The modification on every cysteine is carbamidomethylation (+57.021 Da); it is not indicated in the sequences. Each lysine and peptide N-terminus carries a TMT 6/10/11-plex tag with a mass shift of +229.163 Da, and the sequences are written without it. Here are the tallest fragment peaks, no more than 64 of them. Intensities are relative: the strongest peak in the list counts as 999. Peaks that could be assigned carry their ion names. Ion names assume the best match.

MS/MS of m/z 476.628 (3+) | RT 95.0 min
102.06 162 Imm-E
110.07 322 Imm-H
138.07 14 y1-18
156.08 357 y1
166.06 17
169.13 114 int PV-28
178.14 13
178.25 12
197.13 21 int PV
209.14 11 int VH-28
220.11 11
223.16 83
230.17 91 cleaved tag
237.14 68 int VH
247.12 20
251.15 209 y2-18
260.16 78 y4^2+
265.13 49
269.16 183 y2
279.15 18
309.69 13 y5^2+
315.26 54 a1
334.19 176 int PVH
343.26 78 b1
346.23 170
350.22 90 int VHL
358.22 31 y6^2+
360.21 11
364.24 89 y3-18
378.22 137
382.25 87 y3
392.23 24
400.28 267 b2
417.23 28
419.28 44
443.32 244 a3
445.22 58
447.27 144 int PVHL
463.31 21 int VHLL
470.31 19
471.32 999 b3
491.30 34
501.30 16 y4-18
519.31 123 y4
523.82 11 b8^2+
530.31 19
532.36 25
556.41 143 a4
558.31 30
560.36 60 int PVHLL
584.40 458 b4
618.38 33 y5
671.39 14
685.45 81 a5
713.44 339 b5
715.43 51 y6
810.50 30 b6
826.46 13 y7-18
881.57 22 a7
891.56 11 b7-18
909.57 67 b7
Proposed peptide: IGALEPVHLLH
Est. probability: 99%
Also possible: n/a
Mods: only the fixed ones | Matched intensity: 87% | Bonds covered: 10 of 10 | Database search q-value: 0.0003 | Precursor neutral mass: 1426.862 Da | Cleavage: one end was not made by the enzyme | Residues whose order the peaks leave open: none

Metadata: The sample material stems from Desulfitobacterium hafniense DCB-2. Desulfitobacterium hafniense strain DCB-2 was grown in six conditions (pyruvate fermentation and five respiratory combinations of electron donors: pyruvate, lactate, H2; and acceptors: fumarate, the organohalide 3-chloro-4-hydroxyphenylacetate) to identify proteins linked to each energy metabolism. Triplicate cultures (18 samples) were split over two TMT10plex sets with a pooled bridge channel, each set fractionated into 12 OFF-Gel fractions. The sample: strain: DCB-2; material: cells; extract: OFF-Gel peptide fraction; fraction: 08. Proteins were digested with trypsin. Instrument = Orbitrap Fusion Lumos; fragmentation = HCD.